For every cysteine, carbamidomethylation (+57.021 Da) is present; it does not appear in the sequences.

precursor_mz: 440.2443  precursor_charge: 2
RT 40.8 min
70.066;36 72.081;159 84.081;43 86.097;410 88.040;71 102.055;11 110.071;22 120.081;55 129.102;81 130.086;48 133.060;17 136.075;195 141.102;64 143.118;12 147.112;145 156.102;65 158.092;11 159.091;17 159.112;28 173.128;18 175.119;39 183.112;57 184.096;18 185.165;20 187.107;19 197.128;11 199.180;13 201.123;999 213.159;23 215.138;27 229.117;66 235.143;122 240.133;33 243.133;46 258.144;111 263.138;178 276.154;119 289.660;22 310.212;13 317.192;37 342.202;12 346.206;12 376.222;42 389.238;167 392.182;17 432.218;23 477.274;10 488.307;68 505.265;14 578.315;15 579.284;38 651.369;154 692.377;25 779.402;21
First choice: DIYVLEK (99%)
PTMs: none
Mass error: -1.0 ppm
Backbone bonds with an ion: 5 of 6
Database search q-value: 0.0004
From protein: Importin subunit beta-1/Transportin-1-like TPR repeats domain-containing protein (PTTT1_LOCUS23740, A0A8J9SWF3)
Residues: 162-168
Neutral mass: 878.474 Da
Order not shown by the fragments: D1-I2
Fragment ions: 201.123 a2; 86.097 imm. L/I; 136.075 imm. Y; 263.138 int(YV); 389.238 y3; 72.081 imm. V; 651.369 y5; 147.112 y1; 235.143 int(YV-CO); 276.154 y2; 258.144 y2-H2O; 129.102 y1-H2O; 88.040 a1; 488.307 y4; 229.117 b2; 130.086 y1-NH3; 243.133 int(LE); 84.081 imm. K-NH3; 376.222 int(IYV); 215.138 int(LE-CO); 213.159 int(VL); 185.165 int(VL-CO); 392.182 b3; 505.265 int(YVLE); 342.202 int(VLE); 102.055 imm. E

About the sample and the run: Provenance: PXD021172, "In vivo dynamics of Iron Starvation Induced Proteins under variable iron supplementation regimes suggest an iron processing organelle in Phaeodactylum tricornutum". Sampled organism(s): Phaeodactylum tricornutum. The sample: material: cells. The enzyme used for digestion was trypsin. Spectra were acquired on Q Exactive Plus.